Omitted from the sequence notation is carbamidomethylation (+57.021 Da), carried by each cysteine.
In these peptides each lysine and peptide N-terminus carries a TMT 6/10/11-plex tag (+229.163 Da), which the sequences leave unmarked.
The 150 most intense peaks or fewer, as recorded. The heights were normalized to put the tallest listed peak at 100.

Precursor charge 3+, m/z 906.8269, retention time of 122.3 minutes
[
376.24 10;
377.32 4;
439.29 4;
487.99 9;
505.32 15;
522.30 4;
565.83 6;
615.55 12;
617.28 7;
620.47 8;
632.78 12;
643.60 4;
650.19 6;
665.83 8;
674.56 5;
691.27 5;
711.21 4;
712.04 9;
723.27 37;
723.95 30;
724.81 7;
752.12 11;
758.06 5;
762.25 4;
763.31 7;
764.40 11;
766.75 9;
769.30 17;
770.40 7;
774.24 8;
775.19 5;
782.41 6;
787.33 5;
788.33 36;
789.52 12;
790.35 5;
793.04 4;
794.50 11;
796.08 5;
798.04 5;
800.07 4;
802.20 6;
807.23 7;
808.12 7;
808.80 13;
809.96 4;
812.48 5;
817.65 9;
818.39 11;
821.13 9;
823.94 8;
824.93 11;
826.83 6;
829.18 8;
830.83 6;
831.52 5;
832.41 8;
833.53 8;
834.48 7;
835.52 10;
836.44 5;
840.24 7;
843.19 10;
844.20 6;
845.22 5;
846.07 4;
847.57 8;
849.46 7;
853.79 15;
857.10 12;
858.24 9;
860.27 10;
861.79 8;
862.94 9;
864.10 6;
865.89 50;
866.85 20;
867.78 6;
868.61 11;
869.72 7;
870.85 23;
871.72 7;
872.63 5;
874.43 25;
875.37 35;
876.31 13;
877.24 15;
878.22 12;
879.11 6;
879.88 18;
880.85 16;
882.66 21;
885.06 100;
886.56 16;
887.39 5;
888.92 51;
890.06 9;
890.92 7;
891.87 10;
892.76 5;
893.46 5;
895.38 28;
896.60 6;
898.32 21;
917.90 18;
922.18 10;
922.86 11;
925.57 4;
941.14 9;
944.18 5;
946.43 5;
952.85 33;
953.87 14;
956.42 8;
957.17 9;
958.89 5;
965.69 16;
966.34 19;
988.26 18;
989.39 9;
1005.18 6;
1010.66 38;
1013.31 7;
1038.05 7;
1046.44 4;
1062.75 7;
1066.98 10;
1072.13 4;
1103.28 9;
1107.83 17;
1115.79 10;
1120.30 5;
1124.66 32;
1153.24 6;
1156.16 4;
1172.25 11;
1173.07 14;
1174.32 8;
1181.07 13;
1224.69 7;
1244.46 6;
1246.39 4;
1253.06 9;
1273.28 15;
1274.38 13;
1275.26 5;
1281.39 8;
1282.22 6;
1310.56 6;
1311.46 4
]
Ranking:
1) EEEKGVVTN(+0.98)GLDLSPADEK (confidence 95%)
PTMs: deamidation on N9
Calculated monoisotopic mass: 2717.4580 Da
Share of listed intensity explained: 16%
Neutral mass: 2717.459 Da
Stretches of unproven order: E1-E3, K4-V7, L11-D12, A16-D17
Interpreted peaks: 376.24 = y1 | 505.32 = y2 | 691.27 = y4 | 788.33 = y5 | 875.37 = y6 | 617.28 = b3 | 615.55 = b7++ | 665.83 = b8++ | 723.27 = b9++ | 752.12 = b10++ | 865.89 = b12++ | 956.42 = b4-H2O | 487.99 = b4++ or b2 | 789.52 = y5 isotope | 876.31 = y6 isotope

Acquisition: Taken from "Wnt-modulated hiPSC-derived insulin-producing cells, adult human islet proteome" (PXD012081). The sample is from Homo sapiens. Recorded for this sample: run type: fraction series; material: hiPSC-derived pancreatic endocrine cells and adult pancreatic islets (mixed in TMT pool); extract: basic pH reversed-phase peptide fraction. The protein sample was treated with trypsin for digestion. Recorded with CID fragmentation (instrument: Orbitrap Fusion). MS2 resolution: low (0.5 m/z tolerance).